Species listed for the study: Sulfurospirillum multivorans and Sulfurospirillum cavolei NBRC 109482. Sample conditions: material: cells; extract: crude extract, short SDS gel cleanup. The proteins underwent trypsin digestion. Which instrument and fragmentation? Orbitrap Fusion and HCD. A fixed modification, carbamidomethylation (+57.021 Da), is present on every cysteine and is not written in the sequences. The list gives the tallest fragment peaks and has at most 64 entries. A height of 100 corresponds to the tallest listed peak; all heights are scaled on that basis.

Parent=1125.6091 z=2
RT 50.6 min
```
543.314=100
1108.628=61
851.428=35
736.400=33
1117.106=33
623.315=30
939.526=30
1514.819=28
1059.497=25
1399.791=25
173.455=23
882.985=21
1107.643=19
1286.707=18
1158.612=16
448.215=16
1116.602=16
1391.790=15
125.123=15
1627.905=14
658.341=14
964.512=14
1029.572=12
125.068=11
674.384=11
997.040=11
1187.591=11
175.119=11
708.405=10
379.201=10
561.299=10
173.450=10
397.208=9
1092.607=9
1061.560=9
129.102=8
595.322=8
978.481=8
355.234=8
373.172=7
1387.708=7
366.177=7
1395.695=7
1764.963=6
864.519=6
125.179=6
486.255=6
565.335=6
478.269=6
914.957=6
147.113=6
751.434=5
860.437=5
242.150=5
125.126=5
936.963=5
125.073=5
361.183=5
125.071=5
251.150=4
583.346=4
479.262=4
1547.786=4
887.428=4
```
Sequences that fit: {"KEDIHIDLKENQIIISGER": 0.70, "KEDIHIDLKENQLIISGER": 0.30}
Observed mass: 2249.204 Da
Marked peaks for the first candidate:
175.12: y1
361.18: y3
448.22: y4
561.30: y5
674.38: y6
1029.57: y9
1158.61: y10
1286.71: y11
1399.79: y12
1514.82: y13
1627.91: y14
1764.96: y15
882.99: y15(2+)
939.53: y16(2+)
997.04: y17(2+)
1061.56: y18(2+)
373.17: b3
486.26: b4
623.32: b5
736.40: b6
851.43: b7
964.51: b8
1092.61: b9
595.32: a5
708.41: a6
1116.60: precursor-18(2+)
242.15: int(QI)
251.15: int(IH)
355.23: int(QII)
366.18: int(DIH)
479.26: int(DIHI)
1117.11: precursor-18(2+)+i